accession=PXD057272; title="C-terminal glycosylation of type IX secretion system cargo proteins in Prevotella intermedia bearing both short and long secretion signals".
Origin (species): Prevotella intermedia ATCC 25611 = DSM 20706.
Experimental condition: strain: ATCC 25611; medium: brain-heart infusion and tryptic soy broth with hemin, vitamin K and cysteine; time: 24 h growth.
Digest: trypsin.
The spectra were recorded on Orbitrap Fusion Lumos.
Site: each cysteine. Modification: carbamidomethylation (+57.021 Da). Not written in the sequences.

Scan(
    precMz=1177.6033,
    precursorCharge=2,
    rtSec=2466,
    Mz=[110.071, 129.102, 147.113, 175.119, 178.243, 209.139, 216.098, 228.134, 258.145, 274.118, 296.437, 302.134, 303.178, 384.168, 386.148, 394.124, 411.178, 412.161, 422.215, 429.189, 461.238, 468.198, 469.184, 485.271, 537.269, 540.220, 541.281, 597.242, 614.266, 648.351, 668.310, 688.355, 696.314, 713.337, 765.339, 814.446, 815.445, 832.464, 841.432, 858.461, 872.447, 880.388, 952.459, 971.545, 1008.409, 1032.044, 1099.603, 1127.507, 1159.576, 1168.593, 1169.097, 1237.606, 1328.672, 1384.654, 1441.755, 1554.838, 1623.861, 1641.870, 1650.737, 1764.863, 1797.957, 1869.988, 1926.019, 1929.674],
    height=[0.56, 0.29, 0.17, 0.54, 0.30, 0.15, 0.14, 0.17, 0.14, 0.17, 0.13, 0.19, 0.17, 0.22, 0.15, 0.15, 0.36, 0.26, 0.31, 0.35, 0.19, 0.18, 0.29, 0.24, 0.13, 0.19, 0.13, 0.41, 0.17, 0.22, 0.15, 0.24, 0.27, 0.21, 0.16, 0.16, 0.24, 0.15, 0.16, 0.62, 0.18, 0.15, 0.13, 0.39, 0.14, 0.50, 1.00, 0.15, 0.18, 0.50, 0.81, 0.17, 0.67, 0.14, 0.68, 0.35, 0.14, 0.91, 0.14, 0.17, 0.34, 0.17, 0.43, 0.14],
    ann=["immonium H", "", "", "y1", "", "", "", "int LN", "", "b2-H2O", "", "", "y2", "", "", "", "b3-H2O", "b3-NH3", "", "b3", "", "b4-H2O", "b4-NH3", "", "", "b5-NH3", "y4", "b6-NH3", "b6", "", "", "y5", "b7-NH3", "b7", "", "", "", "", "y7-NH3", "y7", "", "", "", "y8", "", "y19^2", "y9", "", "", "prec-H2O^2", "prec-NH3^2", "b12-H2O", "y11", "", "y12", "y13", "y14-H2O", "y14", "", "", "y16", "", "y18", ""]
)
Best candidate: QYHGAGVSILNDQIGLFTHQR (prob. 99%)
Formula: C104H160N32O31
Monoisotopic mass: 2353.1927 Da
Intensity explained: 69%
Backbone bonds with an ion: 15 of 20
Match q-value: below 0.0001